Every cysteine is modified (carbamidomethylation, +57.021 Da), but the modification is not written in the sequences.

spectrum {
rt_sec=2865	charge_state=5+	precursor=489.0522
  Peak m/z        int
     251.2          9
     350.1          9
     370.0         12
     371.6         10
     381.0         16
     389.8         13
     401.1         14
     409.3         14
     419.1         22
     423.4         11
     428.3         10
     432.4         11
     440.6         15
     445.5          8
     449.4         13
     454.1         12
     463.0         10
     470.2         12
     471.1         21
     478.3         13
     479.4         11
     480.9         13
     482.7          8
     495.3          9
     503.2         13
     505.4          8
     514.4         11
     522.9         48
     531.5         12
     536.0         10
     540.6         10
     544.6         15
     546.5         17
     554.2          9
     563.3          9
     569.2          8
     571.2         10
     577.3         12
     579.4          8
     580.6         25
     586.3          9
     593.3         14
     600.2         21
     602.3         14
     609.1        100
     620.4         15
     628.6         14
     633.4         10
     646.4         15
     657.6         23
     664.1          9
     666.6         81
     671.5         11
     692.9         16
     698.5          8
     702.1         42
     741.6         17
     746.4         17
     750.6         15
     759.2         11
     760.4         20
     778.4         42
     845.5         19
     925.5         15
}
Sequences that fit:
1. GTIHPASNFNADGDAQVLRKAMK - 0.99
Elemental formula: C104H169N33O33S | Calculated mass: 2440.2281 Da | Precursor error: -1.4 ppm | Bonds covered: 11 of 22 | Protein match: Annexin (ANXA6, A0A6J0UY67) | Neutral mass: 2440.225 Da | Residues the ladder does not order: G1-H4, P5-A6, S7-N8, G13-D14, A15-Q16, R19-K23
Matched peaks: 389.8 b8++; 409.3 b4; 522.9 y9++; 577.3 b6; 609.1 y11++; 633.4 y5; 666.6 y12++; 702.1 y13++; 746.4 y6; 759.2 y14++; 778.4 b8; 845.5 y7; 925.5 b9

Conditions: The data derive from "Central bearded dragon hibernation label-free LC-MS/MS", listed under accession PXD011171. Species: Pogona vitticeps. The digestion used trypsin. Recorded on Orbitrap Fusion Lumos. Fragments were measured at unit resolution, so match them within 0.5 m/z.